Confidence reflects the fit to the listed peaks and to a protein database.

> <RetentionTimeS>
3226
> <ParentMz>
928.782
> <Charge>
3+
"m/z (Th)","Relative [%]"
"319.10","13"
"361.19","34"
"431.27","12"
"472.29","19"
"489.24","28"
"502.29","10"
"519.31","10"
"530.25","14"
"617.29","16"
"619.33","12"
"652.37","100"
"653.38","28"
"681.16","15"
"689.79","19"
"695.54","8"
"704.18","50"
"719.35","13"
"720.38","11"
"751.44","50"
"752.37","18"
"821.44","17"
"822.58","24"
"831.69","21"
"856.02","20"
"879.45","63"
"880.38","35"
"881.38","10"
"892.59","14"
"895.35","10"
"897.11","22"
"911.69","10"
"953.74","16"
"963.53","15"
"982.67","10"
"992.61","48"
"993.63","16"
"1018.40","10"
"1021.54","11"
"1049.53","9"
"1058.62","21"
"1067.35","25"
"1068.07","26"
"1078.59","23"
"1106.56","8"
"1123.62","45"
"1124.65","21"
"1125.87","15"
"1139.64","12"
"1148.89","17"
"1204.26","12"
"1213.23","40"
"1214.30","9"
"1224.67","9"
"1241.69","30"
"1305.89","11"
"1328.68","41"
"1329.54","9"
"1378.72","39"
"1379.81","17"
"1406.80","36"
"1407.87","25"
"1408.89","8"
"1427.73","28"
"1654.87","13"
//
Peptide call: RSEVFTTAEDNQPSVMIQVYQGER
Match probability: 0.99
Mods: none
Matched intensity: 65%
Backbone bonds with an ion: 13 of 23
Fragment annotation:
y3 361.19
b4 472.29
y4 489.24
b5 619.33
y5 652.37
y5+i 653.38
b12^2 689.79
y12^2 704.18
y6 751.44
y6+i 752.37
b7 821.44
b15-H2O^2 822.58
b15^2 831.69
y7 879.45
y7+i 880.38
b8 892.59
b16^2 897.11
b17^2 953.74
y17^2 982.67
y8 992.61
y8+i 993.63
b9 1021.54
b19^2 1067.35
y9-NH3 1106.56
y9 1123.62
y9+i 1124.65
b20-H2O^2 1139.64
b20^2 1148.89
b23^2 or y23-H2O^2 1305.89
b12 1378.72
b12+i 1379.81
y12 1406.80
y12+i 1407.87

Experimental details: Sample source (organism): Cutibacterium granulosum DSM 20700. The digesting enzyme was trypsin. MS2 spectra: CID, acquired on Orbitrap Fusion Lumos. Fragment tolerance: 0.5 m/z.